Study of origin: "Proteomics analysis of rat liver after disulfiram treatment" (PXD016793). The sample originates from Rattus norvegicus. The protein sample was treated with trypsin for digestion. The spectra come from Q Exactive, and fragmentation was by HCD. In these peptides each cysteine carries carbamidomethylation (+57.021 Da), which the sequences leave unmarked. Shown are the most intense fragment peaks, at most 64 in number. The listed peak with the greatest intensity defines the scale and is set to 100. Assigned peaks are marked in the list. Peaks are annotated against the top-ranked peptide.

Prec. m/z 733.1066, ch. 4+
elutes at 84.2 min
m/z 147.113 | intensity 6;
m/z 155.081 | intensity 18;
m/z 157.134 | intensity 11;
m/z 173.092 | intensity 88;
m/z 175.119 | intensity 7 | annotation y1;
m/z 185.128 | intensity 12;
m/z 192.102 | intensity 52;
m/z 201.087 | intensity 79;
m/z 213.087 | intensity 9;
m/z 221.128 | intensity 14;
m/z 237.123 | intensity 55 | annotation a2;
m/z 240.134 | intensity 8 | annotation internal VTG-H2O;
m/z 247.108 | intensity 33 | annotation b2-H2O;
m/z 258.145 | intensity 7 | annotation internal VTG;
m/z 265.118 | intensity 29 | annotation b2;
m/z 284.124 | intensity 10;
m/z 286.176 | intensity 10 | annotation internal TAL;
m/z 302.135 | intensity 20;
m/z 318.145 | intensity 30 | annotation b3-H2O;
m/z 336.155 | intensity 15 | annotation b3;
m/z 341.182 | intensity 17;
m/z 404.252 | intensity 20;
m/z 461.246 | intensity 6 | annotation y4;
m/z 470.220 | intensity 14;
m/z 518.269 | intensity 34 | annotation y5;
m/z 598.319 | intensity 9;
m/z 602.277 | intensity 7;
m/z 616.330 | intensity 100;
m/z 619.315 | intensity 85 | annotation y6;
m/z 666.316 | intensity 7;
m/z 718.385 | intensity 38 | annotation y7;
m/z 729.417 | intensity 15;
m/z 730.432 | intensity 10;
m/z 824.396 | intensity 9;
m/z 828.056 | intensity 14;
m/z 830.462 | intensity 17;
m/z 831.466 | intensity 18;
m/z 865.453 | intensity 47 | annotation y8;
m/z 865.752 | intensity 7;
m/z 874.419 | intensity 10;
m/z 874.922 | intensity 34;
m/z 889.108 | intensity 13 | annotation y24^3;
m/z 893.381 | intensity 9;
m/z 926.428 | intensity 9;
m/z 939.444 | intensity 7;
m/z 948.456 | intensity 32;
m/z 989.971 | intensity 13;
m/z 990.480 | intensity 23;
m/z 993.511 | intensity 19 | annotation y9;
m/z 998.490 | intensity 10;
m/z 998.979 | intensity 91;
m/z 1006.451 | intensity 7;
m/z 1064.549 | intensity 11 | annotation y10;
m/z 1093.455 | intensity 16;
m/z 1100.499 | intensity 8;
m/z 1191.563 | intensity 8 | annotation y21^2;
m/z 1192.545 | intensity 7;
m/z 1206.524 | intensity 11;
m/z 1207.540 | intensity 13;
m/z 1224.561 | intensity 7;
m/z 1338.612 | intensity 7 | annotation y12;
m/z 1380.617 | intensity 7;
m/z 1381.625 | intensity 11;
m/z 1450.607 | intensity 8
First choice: YTALVDAEEKEDVKNCAQFVTGSQAR (prob. 99%)
Modified residues: only the fixed ones
Calculated mass: 2928.3924 Da
Error: +1.7 ppm
Protein match: ATP synthase peripheral stalk subunit d, mitochondrial (Atp5pd, P31399)
Taxon: Rattus norvegicus
Residues the ladder does not order: Y1-T2, L4-V5, D6-K14, N15-C16, S23-A25